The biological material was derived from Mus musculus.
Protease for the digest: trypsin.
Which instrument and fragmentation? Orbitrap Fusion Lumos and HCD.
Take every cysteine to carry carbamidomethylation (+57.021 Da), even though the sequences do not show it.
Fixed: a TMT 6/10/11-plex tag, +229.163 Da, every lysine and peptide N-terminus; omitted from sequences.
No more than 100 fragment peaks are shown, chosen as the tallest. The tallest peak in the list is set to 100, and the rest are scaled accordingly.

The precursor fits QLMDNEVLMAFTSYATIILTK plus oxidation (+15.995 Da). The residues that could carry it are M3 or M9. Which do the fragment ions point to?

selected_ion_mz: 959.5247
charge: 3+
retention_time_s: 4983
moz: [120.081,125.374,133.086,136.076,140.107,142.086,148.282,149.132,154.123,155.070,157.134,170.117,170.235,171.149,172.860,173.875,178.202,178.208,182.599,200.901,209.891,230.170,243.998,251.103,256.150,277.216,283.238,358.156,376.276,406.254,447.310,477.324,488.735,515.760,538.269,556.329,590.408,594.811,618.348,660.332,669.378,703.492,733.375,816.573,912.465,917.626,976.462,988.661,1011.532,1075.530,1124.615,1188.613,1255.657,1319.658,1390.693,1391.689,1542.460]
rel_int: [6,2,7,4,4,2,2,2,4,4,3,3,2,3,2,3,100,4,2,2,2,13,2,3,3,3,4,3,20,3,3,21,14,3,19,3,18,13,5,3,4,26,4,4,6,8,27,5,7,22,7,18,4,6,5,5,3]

The modification sits at M3, so the peptide is QLM(ox)DNEVLMAFTSYATIILTK. Evidence: b6 at 976.462, b7 at 1075.530 and b8 at 1188.613. Fits M3. Does not fit M9.

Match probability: 0.99
What each peak is:
F immonium: 120.081
Y immonium: 136.076
whole tag: 230.170
internal-SY: 251.103
y1: 376.276
y2: 477.324
y3: 590.408
b3: 618.348
b4-CH4SO: 669.378
y4: 703.492
b4: 733.375
y5: 816.573
b6-CH4SO: 912.465
y6: 917.626
b6: 976.462
y7: 988.661
b7-CH4SO: 1011.532
b7: 1075.530
b8-CH4SO: 1124.615
b8: 1188.613
b9-CH4SO: 1255.657
b9: 1319.658
b10: 1390.693
b10 13C: 1391.689